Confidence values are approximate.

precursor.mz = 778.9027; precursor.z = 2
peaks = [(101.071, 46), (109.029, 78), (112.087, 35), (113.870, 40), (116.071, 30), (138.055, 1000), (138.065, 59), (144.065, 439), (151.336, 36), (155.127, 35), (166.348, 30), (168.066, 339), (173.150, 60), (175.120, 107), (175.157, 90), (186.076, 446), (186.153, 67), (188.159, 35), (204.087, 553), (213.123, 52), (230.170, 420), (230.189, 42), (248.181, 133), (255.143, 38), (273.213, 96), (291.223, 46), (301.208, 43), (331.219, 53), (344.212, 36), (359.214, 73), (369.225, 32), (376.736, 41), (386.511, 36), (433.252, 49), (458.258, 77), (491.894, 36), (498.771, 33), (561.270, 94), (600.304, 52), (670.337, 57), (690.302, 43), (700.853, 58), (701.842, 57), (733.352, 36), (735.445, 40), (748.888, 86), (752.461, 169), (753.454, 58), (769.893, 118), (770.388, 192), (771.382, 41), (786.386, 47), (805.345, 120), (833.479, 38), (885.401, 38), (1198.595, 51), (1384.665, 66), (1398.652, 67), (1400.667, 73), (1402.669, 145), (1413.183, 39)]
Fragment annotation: 175.120 [y1], 752.461 [y4], 376.736 [y4^2+], 498.771 [y6^2+], 1198.595 [y8], 359.214 [b1], 561.270 [b3], 805.345 [b5], 331.219 [a1], 769.893 [p-18^2+], 770.388 [p-17^2+], 112.087 [imm. R-17], 230.170 [tag ion]
Likeliest peptide: (+229.16)-ESDEDGK(+229.16)YR
Estimated probability: 50%
Alternative assignments: none
Observed mass: 1555.791 Da

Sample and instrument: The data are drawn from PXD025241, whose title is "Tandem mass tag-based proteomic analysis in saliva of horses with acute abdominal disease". Species sampled: Equus caballus. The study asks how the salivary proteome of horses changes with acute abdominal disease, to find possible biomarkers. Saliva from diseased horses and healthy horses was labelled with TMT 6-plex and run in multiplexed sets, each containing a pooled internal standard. Recorded for this sample: material: saliva; mixed conditions: acute abdominal disease and healthy horses with pooled internal standard. The protease here was trypsin. Spectrometer: Q Exactive Plus.